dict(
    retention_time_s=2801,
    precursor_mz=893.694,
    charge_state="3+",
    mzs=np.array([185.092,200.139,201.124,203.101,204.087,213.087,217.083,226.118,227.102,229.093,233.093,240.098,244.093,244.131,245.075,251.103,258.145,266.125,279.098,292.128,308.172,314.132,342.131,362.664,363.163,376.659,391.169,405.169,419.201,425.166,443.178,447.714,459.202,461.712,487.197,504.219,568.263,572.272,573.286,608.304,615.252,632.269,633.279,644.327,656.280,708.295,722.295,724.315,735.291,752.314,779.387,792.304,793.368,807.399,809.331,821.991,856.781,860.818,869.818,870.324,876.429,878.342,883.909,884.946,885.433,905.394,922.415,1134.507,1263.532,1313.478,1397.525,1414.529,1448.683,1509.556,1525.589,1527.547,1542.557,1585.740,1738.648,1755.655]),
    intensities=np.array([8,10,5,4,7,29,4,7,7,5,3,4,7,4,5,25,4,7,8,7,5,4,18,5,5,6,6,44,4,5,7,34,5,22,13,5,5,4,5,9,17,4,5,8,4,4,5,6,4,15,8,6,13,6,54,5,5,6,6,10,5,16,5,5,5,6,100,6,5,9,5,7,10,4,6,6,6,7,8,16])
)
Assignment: DYAHQHGIPDETCNNYQAKDQEC
Confidence: 90%
Lower-ranked matches: none
Mods: none
Chemical formula: C110H159N33O42S2
Calculated mass: 2678.0762 Da
Bond coverage: 8 of 22
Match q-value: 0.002
Protein's organism: Homo sapiens
Fragment annotation: PD-CO internal = 185.09, AK internal = 200.14, PD internal = 213.09, DE-CO internal = 217.08, NN internal = 229.09, DQ internal = 244.09, KD internal = 244.13, DE internal = 245.08, a2 = 251.10, HQ internal = 266.13, b2 = 279.10, YQ internal = 292.13, HGI internal = 308.17, PDE internal = 342.13, YQA internal = 363.16, b6++ = 376.66, b7++ = 405.17, PDET internal = 443.18, a4 = 459.20, b8++ = 461.71, b4 = 487.20, b5 = 615.25, b11++ = 632.27, a6 = 724.32, b6-NH3 = 735.29, b6 = 752.31, b7-NH3 = 792.30, b7 = 809.33, y15-H2O++ = 870.32, b8-NH3 = 905.39, b8 = 922.42, b10 = 1134.51, b11 = 1263.53

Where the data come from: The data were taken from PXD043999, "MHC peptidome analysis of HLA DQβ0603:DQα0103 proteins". Sampled organism(s): Homo sapiens. Conditions of this sample: material: EBV-transformed B cell line, HLA-DQ peptidome. Protease digestion: not performed. Note that the data were acquired on Q Exactive with HCD fragmentation.